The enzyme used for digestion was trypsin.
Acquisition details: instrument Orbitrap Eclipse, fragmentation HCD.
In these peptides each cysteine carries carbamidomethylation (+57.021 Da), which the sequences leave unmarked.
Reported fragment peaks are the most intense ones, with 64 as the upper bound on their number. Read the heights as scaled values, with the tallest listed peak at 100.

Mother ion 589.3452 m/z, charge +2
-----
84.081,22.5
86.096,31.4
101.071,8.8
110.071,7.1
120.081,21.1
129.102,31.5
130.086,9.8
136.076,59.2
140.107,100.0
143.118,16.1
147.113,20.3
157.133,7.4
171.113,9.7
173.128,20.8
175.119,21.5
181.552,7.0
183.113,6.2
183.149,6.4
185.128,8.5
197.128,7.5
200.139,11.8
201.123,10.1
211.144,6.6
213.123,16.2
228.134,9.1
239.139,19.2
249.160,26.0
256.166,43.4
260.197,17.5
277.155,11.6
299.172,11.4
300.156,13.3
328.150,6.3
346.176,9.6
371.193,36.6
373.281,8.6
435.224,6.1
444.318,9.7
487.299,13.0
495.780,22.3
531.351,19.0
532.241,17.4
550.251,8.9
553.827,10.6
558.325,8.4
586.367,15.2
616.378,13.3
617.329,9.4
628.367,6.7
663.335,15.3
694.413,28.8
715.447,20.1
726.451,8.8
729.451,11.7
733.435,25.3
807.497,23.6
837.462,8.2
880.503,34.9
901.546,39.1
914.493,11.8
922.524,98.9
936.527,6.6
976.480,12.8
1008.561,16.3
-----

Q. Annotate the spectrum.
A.
147.113	y1 +K
260.197	y2 +I
373.281	y3 +L
444.318	y4 +A
531.351	y5 +S
694.413	y6 +Y
807.497	y7 +L
922.524	y8 +D
553.827	y9++ +K(+56.03)
256.166	b2 +AK(+56.03)
371.193	b3 +D
129.102	y1-H2O
130.086	y1-NH3
239.139	b2-NH3
435.224	int. LYSA
84.081	immonium K-NH3
86.096	immonium L/I
136.076	immonium Y

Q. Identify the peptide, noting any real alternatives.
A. AK(+56.03)DLYSALIK
Conf.: 90%

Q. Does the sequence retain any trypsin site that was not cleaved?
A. No site was missed.

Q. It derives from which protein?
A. CAAX prenyl protease 1 homolog (ZMPSTE24, O75844, Homo sapiens), residues 428 to 437.

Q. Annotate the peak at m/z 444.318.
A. m/z 444.318 represents y4, namely the last 4 residues (ALIK), charge 1+.

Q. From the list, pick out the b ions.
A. b2 and b3.